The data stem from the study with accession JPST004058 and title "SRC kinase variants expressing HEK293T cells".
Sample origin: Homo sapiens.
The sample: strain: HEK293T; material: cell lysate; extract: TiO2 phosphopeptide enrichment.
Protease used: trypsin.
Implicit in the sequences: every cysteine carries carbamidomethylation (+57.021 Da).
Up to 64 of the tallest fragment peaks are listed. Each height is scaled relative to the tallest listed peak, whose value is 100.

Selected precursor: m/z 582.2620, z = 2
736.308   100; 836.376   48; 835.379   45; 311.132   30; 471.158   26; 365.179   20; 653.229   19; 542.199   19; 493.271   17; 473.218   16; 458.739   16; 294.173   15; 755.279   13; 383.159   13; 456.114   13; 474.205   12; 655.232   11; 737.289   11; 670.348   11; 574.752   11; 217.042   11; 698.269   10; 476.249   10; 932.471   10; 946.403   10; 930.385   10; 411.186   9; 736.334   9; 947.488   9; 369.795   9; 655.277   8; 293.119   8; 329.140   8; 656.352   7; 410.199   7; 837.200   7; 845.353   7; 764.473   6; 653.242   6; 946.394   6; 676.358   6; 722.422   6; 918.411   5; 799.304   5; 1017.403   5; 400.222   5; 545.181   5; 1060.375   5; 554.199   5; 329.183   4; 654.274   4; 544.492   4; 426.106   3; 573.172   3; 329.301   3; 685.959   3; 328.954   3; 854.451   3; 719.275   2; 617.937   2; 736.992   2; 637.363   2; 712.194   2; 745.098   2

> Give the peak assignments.
311.132 b3-18
329.140 b3
410.199 b4-18
411.186 b4-17
476.249 y4-17
493.271 y4
542.199 AQVY(ph) internal
653.229 b5-18
719.275 y5-17
736.308 y5
799.304 b6
835.379 y6
836.376 y6 M+1
946.403 y7-17
1017.403 b8

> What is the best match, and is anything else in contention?
- EAQVY(ph)QAFK | 99%